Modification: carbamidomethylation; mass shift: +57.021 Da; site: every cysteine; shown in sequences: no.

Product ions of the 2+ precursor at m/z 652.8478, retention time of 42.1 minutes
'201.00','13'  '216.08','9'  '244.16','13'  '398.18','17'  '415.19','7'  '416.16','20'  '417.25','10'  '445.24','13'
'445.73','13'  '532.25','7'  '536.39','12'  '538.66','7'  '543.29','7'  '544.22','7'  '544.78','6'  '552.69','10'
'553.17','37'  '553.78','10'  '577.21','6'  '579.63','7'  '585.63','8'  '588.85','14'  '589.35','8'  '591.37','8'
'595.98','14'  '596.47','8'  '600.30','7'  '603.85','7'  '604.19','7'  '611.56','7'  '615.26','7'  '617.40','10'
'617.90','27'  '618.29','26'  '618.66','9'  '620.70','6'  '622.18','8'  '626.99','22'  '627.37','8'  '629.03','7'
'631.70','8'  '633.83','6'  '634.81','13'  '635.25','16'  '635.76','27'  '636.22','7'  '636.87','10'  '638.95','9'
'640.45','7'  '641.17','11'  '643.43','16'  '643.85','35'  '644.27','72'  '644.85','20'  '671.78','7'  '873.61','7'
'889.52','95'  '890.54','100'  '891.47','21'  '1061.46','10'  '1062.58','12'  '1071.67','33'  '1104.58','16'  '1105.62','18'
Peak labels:
y2: 244.16
y5: 591.37
y9: 889.52
y9++: 445.24
y11: 1104.58
y11++: 552.69
b2: 201.00
b4: 416.16
b7: 627.37
b11: 1061.46
b4-H2O: 398.18
parent-H2O++: 644.27
Peptide call: TVSQPGGSSFLPK [0.90]
PTMs: none; Monoisotopic mass: 1303.6772 Da; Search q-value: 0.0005

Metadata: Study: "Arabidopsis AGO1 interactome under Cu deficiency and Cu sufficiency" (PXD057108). Species of origin: Arabidopsis thaliana. The study searches for proteins interacting with ARGONAUTE 1 (AGO1) in Arabidopsis seedlings grown under copper deficiency or copper sufficiency. Twin-Strep-tagged AGO1 complexes from independent transgenic lines were affinity purified and identified by tandem MS, with a TST-GFP line as a control for nonspecific binding. Sample details: strain: Col-0; material: seedlings; time: 12 days growth; extract: Strep-Tactin affinity purification of TST-AGO1 complexes. The proteins were cleaved with trypsin. Precursors were fragmented using CID; instrument: Orbitrap Fusion. Fragment masses are of low resolution, good to about 0.5 m/z.